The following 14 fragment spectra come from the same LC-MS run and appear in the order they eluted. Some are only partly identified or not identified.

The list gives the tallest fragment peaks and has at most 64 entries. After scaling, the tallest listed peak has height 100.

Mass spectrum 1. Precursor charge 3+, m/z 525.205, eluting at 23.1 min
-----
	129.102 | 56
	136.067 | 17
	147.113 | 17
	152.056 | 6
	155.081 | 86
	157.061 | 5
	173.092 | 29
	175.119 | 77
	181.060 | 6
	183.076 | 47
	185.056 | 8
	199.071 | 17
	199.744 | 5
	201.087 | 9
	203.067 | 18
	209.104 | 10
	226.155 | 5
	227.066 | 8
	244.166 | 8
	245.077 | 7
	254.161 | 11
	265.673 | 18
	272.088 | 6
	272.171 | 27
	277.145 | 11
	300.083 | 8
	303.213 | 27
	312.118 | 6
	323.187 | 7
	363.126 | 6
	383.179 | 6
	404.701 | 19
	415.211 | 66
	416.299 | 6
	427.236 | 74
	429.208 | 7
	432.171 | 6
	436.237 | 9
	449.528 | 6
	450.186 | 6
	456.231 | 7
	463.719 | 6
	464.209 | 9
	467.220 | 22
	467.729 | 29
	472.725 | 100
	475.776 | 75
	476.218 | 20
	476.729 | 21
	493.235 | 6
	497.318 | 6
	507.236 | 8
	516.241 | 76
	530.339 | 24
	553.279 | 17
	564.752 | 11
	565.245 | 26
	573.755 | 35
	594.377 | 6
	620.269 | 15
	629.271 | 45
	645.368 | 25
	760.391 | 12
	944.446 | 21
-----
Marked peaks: y1 = 175.119; y2 = 303.213; y3 = 416.299; y4 = 530.339; y4++ = 265.673; y5 = 645.368; y5++ = 323.187; y6 = 760.391; b2 = 201.087; y7-H3PO4++ = 415.211; y8-H3PO4 = 944.446; y8-H3PO4++ = 472.725; y9-H3PO4++ = 516.241; y10-H3PO4++ = 573.755; b2-H2O = 183.076; b3-H2O = 312.118; a2 = 173.092; int DS-H2O = 185.056; int DS = 203.067; int ED-H2O = 227.066; int ED = 245.077
Putative peptide: EAEDSDS[+79.9663]DDNIKR
Match probability: 99%
Alternative assignments: -
Elemental formula: C57H93N18O32P
Protein's organism: Homo sapiens

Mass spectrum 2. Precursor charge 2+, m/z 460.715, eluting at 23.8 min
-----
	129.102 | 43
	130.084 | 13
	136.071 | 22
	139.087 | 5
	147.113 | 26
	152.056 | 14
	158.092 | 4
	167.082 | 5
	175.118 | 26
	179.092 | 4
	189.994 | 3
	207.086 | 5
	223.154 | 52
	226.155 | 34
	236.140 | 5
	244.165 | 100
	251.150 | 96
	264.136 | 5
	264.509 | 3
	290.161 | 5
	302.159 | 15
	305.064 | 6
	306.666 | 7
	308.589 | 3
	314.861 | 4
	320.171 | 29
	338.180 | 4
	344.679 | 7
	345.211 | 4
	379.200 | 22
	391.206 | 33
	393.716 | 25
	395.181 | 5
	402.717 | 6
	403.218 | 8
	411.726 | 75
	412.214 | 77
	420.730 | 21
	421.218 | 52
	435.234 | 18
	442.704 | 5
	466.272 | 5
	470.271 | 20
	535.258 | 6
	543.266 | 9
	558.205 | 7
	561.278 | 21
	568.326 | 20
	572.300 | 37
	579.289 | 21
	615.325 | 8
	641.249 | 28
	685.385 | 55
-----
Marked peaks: y1 = 147.113; y2 = 244.165; y3 = 345.211; b2 = 251.150; b3 = 338.180; y1-H2O = 129.102; y1-NH3 = 130.084; y2-H2O = 226.155; y6-H3PO4 = 572.300; y7-H3PO4 = 685.385; b3-H2O = 320.171; b4-H2O = 391.206; b5-H2O = 558.205; b6-H3PO4 = 579.289; a2 = 223.154; p-H3PO4++ = 411.726
Putative peptide: HLSAS[+79.9663]TPK
Match probability: 55%
Alternative assignments: HLS[+79.9663]ASTPK, probability 40%
Same sequence; the site is what is uncertain.
Protein's organism: Homo sapiens

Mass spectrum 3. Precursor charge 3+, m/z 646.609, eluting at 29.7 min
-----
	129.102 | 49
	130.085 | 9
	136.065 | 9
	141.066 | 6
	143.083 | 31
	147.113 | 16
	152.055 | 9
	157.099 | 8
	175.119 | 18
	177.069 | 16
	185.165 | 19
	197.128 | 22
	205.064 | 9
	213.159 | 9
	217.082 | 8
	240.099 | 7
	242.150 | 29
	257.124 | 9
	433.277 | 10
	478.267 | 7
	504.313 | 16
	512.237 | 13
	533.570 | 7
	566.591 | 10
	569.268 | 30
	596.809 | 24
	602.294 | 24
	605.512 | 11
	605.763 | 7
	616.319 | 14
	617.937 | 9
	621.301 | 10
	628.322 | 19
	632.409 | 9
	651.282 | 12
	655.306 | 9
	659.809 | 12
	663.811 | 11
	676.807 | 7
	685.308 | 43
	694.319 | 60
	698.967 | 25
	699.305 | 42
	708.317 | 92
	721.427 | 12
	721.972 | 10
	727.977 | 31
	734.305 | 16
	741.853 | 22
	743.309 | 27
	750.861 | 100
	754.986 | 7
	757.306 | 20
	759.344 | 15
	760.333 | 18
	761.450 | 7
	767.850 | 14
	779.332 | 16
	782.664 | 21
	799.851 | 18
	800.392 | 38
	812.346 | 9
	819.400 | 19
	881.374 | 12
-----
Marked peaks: y1 = 147.113; y4 = 433.277; y5 = 504.313; y6 = 632.409; y7 = 761.450; y11++ = 651.282; b2 = 143.083; b3 = 242.150; y1-H2O = 129.102; y1-NH3 = 130.085; y11-H3PO4++ = 602.294; y12-H3PO4++ = 659.809; y13-H3PO4++ = 743.309; y14-H3PO4++ = 799.851
Putative peptide: AAVLS[+79.9663]DS[+79.9663]EDEEKASAKK
Match probability: 99%
Alternative assignments: -
Elemental formula: C73H126N20O37P2
Protein's organism: Homo sapiens

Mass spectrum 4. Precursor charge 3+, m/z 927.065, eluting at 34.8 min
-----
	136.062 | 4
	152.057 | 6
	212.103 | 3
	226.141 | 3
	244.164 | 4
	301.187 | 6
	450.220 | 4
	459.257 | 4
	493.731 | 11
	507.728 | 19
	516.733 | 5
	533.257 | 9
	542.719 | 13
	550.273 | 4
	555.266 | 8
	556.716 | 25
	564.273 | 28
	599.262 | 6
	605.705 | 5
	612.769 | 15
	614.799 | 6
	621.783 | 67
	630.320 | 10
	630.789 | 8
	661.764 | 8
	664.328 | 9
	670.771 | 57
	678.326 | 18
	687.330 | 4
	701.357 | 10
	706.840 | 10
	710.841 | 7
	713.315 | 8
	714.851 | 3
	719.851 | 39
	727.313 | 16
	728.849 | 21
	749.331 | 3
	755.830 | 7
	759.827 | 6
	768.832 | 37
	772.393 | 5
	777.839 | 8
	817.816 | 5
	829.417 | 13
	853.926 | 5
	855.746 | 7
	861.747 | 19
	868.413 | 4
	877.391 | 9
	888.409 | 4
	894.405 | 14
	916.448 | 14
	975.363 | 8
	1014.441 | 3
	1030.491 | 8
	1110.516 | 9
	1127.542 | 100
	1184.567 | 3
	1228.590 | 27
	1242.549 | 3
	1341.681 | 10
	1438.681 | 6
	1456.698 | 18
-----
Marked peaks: y2 = 244.164; y3 = 301.187; y5 = 459.257; y7 = 630.320; y8 = 701.357; y9 = 772.393; y10 = 829.417; y11 = 916.448; y12 = 1030.491; y13 = 1127.542; y13++ = 564.273; y14 = 1228.590; y14++ = 614.799; y15 = 1341.681; y16 = 1456.698; y16++ = 728.849; y18++ = 853.926; b10++ = 605.705; y13-NH3 = 1110.516; y13-H2O++ = 555.266; y16-H2O = 1438.681; y16-H2O++ = 719.851; b4-H3PO4 = 450.220; b9-H3PO4 = 975.363; b10-H3PO4++ = 556.716; b12-H3PO4++ = 670.771; b13-H3PO4++ = 727.313; b14-H3PO4++ = 777.839; b14-H2O++ = 817.816; p-H3PO4+++ = 894.405; int PN = 212.103
Putative peptide: S[+79.9663]RSHTS[+79.9663]EGAHLDITPNSGAAGNSAGPK
Match probability: 45%
Alternative assignments: S[+79.9663]RSHT[+79.9663]SEGAHLDITPNSGAAGNSAGPK, probability 30%; S[+79.9663]RS[+79.9663]HTSEGAHLDITPNSGAAGNSAGPK, probability 10%; SRS[+79.9663]HTS[+79.9663]EGAHLDITPNSGAAGNSAGPK, probability 5%
Same sequence; the site is what is uncertain.
Protein's organism: Homo sapiens

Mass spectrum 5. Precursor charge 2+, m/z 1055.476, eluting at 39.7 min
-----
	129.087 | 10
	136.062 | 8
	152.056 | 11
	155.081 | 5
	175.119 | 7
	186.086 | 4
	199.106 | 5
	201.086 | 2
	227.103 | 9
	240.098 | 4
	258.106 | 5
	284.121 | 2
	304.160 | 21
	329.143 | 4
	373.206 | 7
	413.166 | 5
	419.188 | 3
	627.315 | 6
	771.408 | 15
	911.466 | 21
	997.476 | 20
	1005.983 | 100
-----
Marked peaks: y1 = 175.119; y2 = 304.160; y3 = 419.188; y6 = 771.408; b2 = 155.081; y8-H3PO4 = 911.466; y11-H3PO4++ = 627.315
Putative peptide: GPTSTSIDNIDGT[+79.9663]PVRDER
Match probability: 90%
Alternative assignments: -
Elemental formula: C82H137N26O37P
Protein's organism: Homo sapiens

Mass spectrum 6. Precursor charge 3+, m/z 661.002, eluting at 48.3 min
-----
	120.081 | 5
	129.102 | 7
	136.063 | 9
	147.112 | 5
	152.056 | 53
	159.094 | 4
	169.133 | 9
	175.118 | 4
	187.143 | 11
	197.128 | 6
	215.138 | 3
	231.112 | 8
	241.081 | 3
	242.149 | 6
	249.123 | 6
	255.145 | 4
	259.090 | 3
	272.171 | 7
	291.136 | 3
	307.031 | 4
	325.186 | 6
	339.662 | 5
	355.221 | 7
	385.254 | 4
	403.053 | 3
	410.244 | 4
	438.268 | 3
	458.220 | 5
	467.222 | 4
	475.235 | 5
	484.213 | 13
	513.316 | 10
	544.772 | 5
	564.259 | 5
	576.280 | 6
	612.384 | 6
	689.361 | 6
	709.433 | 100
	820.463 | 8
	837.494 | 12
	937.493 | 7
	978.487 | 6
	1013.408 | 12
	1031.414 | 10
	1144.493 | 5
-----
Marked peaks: y1 = 175.118; y2 = 272.171; y3 = 385.254; y4 = 513.316; y5 = 612.384; y6 = 709.433; y6++ = 355.221; y7 = 837.494; b9 = 1031.414; b10 = 1144.493; y2-NH3 = 255.145; y7-NH3 = 820.463; b4-H3PO4 = 484.213; b5-H3PO4++ = 291.136; b6-H3PO4++ = 339.662; b9-H2O = 1013.408; b9-H3PO4++ = 467.222; int PV-CO = 169.133; int PV = 197.128; int LQ = 242.149; int QPV = 325.186; int LQPV = 438.268
Putative peptide: ERES[+79.9663]PPPSALQPVQLPR
Match probability: 98%
Alternative assignments: -
Elemental formula: C83H138N25O29P
Protein's organism: Homo sapiens

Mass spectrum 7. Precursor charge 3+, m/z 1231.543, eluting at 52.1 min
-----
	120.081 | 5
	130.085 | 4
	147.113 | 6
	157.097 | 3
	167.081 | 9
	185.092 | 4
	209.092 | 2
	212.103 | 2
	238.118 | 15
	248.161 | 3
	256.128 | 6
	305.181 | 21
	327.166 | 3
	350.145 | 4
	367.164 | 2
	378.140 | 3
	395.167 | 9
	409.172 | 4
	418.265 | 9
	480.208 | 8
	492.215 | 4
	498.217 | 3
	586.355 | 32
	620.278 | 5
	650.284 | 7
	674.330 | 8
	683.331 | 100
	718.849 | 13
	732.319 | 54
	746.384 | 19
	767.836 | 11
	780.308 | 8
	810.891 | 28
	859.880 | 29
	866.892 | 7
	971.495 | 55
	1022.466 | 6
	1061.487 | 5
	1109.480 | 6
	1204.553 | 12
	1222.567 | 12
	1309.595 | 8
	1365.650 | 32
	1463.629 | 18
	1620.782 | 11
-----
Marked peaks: y1 = 147.113; y2 = 248.161; y3 = 305.181; y4 = 418.265; y6 = 586.355; y7 = 746.384; y10 = 971.495; y16 = 1463.629; y16++ = 732.319; y17++ = 767.836; y19++ = 859.880; b5 = 498.217; b11 = 1109.480; b12 = 1222.567; b13 = 1309.595; y1-NH3 = 130.085; y16-H3PO4 = 1365.650; y16-H3PO4++ = 683.331; y17-H3PO4++ = 718.849; y19-H3PO4 = 1620.782; y19-H3PO4++ = 810.891; b4-H2O = 409.172; b5-H2O = 480.208; b12-H2O = 1204.553; int PS-CO = 157.097; int PS-H2O = 167.081; int PS = 185.092; int PGG = 212.103; int PSA-H2O = 238.118; int PSA = 256.128; int PSAA = 327.166; immonium F = 120.081
Putative peptide: [+42.0106]-AEPSAATQSHSISSSSFGAEPSAPGGGGS[+79.9663]PGAC[+57.0215]PALGTK
Match probability: 90%
Alternative assignments: -
Elemental formula: C150H235N44O61PS
Protein's organism: Homo sapiens

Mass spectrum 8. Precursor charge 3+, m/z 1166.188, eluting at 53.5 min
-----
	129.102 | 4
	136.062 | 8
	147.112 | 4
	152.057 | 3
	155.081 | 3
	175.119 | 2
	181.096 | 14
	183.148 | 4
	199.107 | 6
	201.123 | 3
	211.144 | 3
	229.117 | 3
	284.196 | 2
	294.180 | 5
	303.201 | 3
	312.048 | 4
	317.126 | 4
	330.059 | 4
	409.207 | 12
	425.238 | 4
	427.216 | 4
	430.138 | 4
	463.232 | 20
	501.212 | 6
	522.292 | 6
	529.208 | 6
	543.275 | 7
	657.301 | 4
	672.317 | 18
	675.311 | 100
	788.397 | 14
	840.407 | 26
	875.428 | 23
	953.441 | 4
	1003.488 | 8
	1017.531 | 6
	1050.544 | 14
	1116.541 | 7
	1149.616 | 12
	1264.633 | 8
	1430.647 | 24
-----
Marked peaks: y1 = 147.112; y3 = 303.201; y4 = 463.232; y6 = 675.311; y7 = 788.397; y8 = 875.428; y9 = 1003.488; b5 = 543.275; b6 = 672.317; b8 = 840.407; b10 = 1050.544; b11 = 1149.616; b12 = 1264.633; y1-H2O = 129.102; y6-H2O = 657.301; int PI-CO = 183.148; int TV = 201.123; int PI = 211.144; int EV = 229.117; int C[+57.0215]GV = 317.126; int PIVD = 425.238; int PDC[+57.0215]G = 430.138; int PDC[+57.0215]GV = 529.208
Putative peptide: KGEEVEPAPIVDSGTVSDQDS[+79.9663]C[+57.0215]LQSLPDC[+57.0215]GVK
Match probability: 45%
Alternative assignments: KGEEVEPAPIVDSGTVS[+79.9663]DQDSC[+57.0215]LQSLPDC[+57.0215]GVK, probability 25%; KGEEVEPAPIVDS[+79.9663]GTVSDQDSC[+57.0215]LQSLPDC[+57.0215]GVK, probability 15%; KGEEVEPAPIVDSGT[+79.9663]VSDQDSC[+57.0215]LQSLPDC[+57.0215]GVK, probability 10%
Same sequence; the site is what is uncertain.
Protein's organism: Homo sapiens

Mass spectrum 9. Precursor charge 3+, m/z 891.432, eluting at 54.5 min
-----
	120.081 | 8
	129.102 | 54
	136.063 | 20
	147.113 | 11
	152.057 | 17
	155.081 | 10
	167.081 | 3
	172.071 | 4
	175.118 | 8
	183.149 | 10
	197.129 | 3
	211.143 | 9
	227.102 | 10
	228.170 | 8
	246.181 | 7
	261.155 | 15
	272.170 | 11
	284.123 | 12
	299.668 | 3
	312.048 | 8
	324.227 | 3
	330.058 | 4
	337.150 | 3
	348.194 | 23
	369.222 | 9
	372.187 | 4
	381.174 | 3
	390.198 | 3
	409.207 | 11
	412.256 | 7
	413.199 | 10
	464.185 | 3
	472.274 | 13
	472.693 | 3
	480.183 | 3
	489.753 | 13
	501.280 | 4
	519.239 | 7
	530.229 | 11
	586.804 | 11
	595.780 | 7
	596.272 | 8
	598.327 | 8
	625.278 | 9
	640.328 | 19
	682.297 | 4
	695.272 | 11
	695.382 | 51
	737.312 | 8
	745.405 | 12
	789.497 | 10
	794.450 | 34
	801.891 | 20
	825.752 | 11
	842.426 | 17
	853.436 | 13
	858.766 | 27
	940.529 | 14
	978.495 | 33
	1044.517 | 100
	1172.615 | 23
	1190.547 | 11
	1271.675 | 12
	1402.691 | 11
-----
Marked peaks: y1 = 147.113; y2 = 261.155; y3 = 390.198; y4 = 519.239; y6 = 745.405; y9 = 1044.517; y10 = 1172.615; y10++ = 586.804; y11 = 1271.675; y17++ = 940.529; y1-H2O = 129.102; y3-H2O = 372.187; y7-H2O = 842.426; b5-H3PO4 = 480.183; b7-H3PO4 = 695.272; b12-H3PO4 = 1190.547; b12-H3PO4++ = 595.780; b14-H3PO4 = 1402.691; p-H3PO4+++ = 858.766; int PLL = 324.227; int VKPS = 412.256; int PSDL = 413.199
Putative peptide: T[+79.9663]GSDHTNPTSPLLVKPSDLLEENK
Match probability: 35%
Alternative assignments: TGS[+79.9663]DHTNPTSPLLVKPSDLLEENK, probability 20%; TGSDHT[+79.9663]NPTSPLLVKPSDLLEENK, probability 20%; TGSDHTNPTS[+79.9663]PLLVKPSDLLEENK, probability 5%
Same sequence; the site is what is uncertain.
Protein's organism: Homo sapiens

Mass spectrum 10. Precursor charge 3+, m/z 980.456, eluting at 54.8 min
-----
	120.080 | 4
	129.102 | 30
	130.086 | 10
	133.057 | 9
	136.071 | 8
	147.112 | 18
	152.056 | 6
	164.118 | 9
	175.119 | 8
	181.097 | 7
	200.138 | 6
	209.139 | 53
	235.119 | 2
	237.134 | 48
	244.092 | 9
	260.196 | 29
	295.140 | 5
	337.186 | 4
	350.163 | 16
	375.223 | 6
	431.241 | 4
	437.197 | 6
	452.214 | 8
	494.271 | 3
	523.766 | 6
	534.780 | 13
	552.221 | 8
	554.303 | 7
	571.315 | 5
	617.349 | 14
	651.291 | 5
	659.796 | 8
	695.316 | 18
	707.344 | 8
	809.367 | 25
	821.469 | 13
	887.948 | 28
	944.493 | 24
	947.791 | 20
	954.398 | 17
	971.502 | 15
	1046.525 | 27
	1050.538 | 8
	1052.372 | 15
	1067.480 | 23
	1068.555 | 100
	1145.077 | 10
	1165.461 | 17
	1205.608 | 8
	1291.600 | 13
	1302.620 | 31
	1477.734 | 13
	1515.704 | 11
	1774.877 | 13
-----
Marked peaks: y1 = 147.112; y2 = 260.196; y3 = 375.223; y5 = 617.349; y9 = 971.502; y10 = 1068.555; y10++ = 534.780; y11 = 1205.608; y14 = 1477.734; y17 = 1774.877; y17++ = 887.948; y18++ = 944.493; b2 = 237.134; b9 = 1052.372; b10 = 1165.461; y1-H2O = 129.102; y1-NH3 = 130.086; y10-H2O = 1050.538; b3-H2O = 350.163; b4-H3PO4 = 437.197; b5-H3PO4 = 552.221; b9-H3PO4 = 954.398; b10-H3PO4 = 1067.480; b25-H3PO4++ = 1291.600; a2 = 209.139; p-H3PO4+++ = 947.791; int HP = 235.119; int PPAA = 337.186; int PPAAD = 452.214
Putative peptide: HVMS[+79.9663]DSSLDLPTVSGQHPPAADIEDLK
Match probability: 40%
Alternative assignments: HVMSDS[+79.9663]SLDLPTVSGQHPPAADIEDLK, probability 30%; HVMSDSS[+79.9663]LDLPTVSGQHPPAADIEDLK, probability 25%
Same sequence; the site is what is uncertain.
Protein's organism: Homo sapiens

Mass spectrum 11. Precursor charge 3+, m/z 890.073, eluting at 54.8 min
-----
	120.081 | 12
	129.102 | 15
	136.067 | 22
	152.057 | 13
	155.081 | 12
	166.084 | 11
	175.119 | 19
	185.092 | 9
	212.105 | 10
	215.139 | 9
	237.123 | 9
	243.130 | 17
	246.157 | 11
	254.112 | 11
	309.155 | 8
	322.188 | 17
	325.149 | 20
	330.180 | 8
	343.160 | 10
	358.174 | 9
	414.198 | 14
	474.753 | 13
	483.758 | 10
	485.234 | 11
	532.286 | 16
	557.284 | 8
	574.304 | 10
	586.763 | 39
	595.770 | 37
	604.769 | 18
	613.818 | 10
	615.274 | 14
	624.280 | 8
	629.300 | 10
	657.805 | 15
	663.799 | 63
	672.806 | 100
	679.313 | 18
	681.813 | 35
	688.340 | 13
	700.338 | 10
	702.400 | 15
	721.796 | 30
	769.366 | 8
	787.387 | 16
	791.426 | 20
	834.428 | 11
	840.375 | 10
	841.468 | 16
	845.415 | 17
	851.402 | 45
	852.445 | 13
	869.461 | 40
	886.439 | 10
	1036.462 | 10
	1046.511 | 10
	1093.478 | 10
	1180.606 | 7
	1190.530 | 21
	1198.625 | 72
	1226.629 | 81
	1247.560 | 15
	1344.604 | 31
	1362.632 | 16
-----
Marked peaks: y1 = 175.119; b2 = 185.092; b4 = 343.160; b22++ = 1247.560; y20-NH3++ = 1190.530; b3-H2O = 254.112; b4-H2O = 325.149; immonium F = 120.081
Putative peptide: SPSAGDVHILTGFAKPM[+15.9949]DIY[+79.9663]C[+57.0215]HR
Match probability: 30%
Alternative assignments: SPSAGDVHILT[+79.9663]GFAKPM[+15.9949]DIYC[+57.0215]HR, probability 20%
Same sequence; the site is what is uncertain.

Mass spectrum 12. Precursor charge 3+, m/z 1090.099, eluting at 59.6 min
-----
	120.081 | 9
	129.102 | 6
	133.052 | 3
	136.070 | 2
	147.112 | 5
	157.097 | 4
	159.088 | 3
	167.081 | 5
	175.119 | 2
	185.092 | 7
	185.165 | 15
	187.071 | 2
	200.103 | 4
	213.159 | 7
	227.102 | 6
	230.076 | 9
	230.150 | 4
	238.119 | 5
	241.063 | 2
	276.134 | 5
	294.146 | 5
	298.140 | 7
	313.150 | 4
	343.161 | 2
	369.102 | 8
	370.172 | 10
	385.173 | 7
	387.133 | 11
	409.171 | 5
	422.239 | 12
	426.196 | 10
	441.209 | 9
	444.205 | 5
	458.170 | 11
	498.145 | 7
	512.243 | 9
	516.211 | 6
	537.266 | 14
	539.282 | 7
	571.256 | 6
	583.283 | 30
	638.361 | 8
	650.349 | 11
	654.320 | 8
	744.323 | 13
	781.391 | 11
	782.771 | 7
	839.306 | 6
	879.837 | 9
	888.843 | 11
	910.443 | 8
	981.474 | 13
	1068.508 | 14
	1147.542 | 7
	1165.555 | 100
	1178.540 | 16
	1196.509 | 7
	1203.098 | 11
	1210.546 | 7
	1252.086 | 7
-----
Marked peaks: y1 = 147.112; y3 = 422.239; y4 = 537.266; y5 = 650.349; y6 = 781.391; y8 = 981.474; y9 = 1068.508; y10 = 1165.555; y10++ = 583.283; b2 = 213.159; b11 = 1196.509; y1-H2O = 129.102; y10-H2O = 1147.542; a2 = 185.165; int PS-CO = 157.097; int PS-H2O = 167.081; int PS = 185.092; int EG = 187.071; int FQ = 276.134; int PSAE = 385.173; int PSAEM = 516.211; immonium F = 120.081
Putative peptide: VLSGNC[+57.0215]NHQEGTS[+79.9663]S[+79.9663]DDELPSAEMIDFQK
Match probability: 35%
Alternative assignments: VLSGNC[+57.0215]NHQEGT[+79.9663]SS[+79.9663]DDELPSAEMIDFQK, probability 15%; VLSGNC[+57.0215]NHQEGT[+79.9663]S[+79.9663]SDDELPSAEMIDFQK, probability 15%; VLS[+79.9663]GNC[+57.0215]NHQEGTSS[+79.9663]DDELPSAEMIDFQK, probability 5%
Same sequence; the site is what is uncertain.

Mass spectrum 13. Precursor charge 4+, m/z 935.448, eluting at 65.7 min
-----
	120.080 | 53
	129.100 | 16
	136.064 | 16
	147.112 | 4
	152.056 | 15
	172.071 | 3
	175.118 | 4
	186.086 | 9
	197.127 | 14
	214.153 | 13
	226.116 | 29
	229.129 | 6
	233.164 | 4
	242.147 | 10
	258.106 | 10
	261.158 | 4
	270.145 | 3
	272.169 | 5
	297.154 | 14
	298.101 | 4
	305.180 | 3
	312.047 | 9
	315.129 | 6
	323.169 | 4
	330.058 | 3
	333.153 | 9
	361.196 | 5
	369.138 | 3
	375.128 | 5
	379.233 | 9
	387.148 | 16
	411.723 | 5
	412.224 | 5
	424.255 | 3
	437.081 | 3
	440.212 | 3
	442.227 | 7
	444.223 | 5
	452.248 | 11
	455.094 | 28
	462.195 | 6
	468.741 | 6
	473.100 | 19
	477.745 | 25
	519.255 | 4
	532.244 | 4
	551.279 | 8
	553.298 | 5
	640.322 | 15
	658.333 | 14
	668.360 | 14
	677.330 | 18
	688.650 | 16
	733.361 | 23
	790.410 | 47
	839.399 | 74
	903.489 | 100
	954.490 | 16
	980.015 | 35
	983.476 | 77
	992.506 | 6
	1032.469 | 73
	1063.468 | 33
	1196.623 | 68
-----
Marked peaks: y1 = 147.112; y3 = 305.180; y4 = 452.248; y5 = 553.298; y9 = 903.489; y14++ = 733.361; y16++ = 839.399; y20++ = 1032.469; y20+++ = 688.650; b2 = 242.147; b6 = 658.333; b9 = 954.490; y1-H2O = 129.100; y16-H3PO4++ = 790.410; y20-H3PO4++ = 983.476; b4-H2O = 424.255; b6-H2O = 640.322; b11-H2O = 1196.623; a2 = 214.153; int GQ = 186.086; int PQ = 226.116; int FL-CO = 233.164; int QE = 258.106; int FL = 261.158; int PQA = 297.154; int GQE = 315.129; int FGQ = 333.153; int PSSD = 387.148; int PQAF = 444.223; int FGQE = 462.195; immonium F = 120.080
Putative peptide: QISISEPQAFLFGQEPSSDPDGAPRT[+79.9663]PPGVTFSAK
Match probability: 90%
Alternative assignments: -
Elemental formula: C163H249N42O57P
Protein's organism: Homo sapiens

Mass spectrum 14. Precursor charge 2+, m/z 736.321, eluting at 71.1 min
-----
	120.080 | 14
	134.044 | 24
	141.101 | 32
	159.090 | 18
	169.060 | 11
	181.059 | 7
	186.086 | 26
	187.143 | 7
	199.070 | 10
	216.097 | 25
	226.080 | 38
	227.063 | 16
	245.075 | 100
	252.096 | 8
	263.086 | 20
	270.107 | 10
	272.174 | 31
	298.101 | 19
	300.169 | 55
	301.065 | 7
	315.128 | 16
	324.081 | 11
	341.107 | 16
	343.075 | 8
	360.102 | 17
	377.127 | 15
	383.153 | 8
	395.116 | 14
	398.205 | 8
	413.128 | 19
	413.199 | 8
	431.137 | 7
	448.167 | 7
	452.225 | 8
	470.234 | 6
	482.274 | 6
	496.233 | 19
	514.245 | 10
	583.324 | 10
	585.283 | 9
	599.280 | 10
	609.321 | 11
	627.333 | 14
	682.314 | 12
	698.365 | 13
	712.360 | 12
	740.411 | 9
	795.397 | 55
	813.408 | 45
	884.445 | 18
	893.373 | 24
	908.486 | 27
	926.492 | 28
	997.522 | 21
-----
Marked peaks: y1 = 134.044; y2 = 263.086; y3 = 377.127; y4 = 448.167; b2 = 300.169; y2-H2O = 245.075; y3-NH3 = 360.102; y4-NH3 = 431.137; b4-H3PO4 = 482.274; b5-H3PO4 = 583.324; b6-H3PO4 = 712.360; b7-H3PO4 = 813.408; b7-H2O = 893.373; b8-H3PO4 = 926.492; b9-H3PO4 = 997.522; a2 = 272.174; int AN = 186.086; int ANE = 315.128; immonium W = 159.090
Putative peptide: IWLS[+79.9663]TETLANED
Match probability: 70%
Alternative assignments: IWLST[+79.9663]ETLANED, probability 25%
Same sequence; the site is what is uncertain.
Protein's organism: Homo sapiens

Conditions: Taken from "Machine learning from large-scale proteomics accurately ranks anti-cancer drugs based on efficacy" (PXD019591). The sample is from Homo sapiens. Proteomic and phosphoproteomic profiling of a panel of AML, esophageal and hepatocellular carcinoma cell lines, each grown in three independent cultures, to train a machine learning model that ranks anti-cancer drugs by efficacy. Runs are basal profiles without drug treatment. Recorded for this sample: material: cancer cell line. Enzyme used for proteolysis: trypsin. Acquisition instrument: Q Exactive Plus.